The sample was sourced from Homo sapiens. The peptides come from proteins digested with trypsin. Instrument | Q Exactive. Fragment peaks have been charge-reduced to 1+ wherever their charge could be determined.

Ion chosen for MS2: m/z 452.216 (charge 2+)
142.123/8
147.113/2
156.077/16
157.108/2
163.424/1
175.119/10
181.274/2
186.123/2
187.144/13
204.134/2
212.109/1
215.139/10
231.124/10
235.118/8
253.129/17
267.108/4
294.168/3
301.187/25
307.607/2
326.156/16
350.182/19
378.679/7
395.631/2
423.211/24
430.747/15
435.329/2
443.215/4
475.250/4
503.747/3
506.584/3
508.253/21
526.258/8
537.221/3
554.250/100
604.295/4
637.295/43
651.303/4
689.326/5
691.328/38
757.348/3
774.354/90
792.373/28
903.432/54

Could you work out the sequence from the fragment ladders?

Precursor m/z 452.216, charge 2+, neutral mass 902.417 Da.

y ladder, starting at 19.018 for water plus a proton, read from the C-terminus:
y1 156.077: +137.059 = H
y2 253.129: +97.052 = P
y3 350.182: +97.053 = P
How far from the last y ion to MH+? 553.24 = a stretch that the mass alone does not identify

From a start of one proton (1.007), the b ions read from the N-terminal end:
b2 294.168: +293.161 = a gap (could be H + R, in either order)
b3 423.211: +129.043 = E
b4 554.250: +131.039 = M
b5 651.303: +97.053 = P
From: last b ion; to: whole peptide (MH+ - H2O); difference: 234.11 = a gap (could be A + Y, or F + S, or H + P, in either order)

Together the steps give <gap 293.161>EMPPH, with each open stretch written as its mass.

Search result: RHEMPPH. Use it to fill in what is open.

- RH: calculated 293.160, observed 293.161
Its calculated mass is 902.418 Da, and the precursor gives 902.417.

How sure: secure, 98%
Peak labels: {"156.077": "y1", "253.129": "y2", "350.182": "y3", "294.168": "b2", "423.211": "b3", "554.250": "b4", "651.303": "b5", "326.156": "b5²⁺", "235.118": "y2-H2O", "537.221": "b4-NH3", "526.258": "a4", "443.215": "p-H2O²⁺", "903.432": "p"}